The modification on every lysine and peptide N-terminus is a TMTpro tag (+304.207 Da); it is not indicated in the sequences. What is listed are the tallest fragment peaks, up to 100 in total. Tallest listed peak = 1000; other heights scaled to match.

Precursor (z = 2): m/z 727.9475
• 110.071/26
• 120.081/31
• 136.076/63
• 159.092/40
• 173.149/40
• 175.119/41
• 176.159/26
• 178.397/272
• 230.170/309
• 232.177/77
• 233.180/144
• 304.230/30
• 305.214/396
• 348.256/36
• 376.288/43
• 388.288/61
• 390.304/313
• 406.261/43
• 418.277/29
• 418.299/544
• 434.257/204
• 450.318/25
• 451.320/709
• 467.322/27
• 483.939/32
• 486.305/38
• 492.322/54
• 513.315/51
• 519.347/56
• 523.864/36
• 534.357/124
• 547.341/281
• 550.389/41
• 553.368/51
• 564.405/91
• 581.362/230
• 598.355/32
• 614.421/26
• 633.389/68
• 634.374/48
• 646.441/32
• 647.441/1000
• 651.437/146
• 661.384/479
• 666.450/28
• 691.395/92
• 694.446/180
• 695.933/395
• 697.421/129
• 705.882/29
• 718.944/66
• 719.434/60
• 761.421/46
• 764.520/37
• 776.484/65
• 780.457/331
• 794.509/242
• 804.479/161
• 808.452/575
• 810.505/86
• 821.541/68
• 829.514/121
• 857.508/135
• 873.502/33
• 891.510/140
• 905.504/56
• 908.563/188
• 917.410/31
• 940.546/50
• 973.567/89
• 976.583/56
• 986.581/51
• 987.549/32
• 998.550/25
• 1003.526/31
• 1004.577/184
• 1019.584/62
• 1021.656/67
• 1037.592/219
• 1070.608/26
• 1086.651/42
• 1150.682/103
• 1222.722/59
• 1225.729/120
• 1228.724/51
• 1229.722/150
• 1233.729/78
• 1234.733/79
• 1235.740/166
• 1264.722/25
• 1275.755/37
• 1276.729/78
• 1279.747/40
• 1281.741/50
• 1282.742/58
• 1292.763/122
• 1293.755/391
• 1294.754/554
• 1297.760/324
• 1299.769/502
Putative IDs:
- IENFPVK (99%)
Modified residues: only the fixed ones; Chemical formula: C56[13C]14H113N11[15N]4O17; Calculated mass: 1453.8790 Da; Precursor mass error: +1.0 ppm; Cleavages seen: 6 of 6; Organism: Saccharomyces cerevisiae; Order not shown by the fragments: none
Peak annotations:
120.081	imm(F)
305.214	tag ion
390.304	a1
418.299	b1
451.320	y1
519.347	a2
547.341	b2
550.389	y2
633.389	a3
647.441	y3
661.384	b3
718.944	precursor-H2O++
719.434	precursor-NH3++
780.457	a4
794.509	y4
808.452	b4
905.504	b5
976.583	a6
987.549	b6-NH3
1004.577	b6
1019.584	y6-H2O
1037.592	y6

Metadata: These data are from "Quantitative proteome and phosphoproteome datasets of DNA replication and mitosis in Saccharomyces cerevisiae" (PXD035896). The sample comes from Saccharomyces cerevisiae. The study profiles proteome and phosphoproteome changes during S-phase progression and mitotic arrest in budding yeast. Triplicate cultures were synchronized in G1 with alpha factor and released into fresh medium (harvested at 30 and 40 min, early and late S-phase) or into nocodazole (harvested at 90 min, mitotic arrest). Samples were multiplexed with TMT isobaric tags. Experimental condition: strain: W303; material: cells; genotype: wild type; medium: YEPD (yeast extract, peptone, glucose); method: TMT isobaric labelling. Protease: trypsin. MS2 fragmentation method: HCD.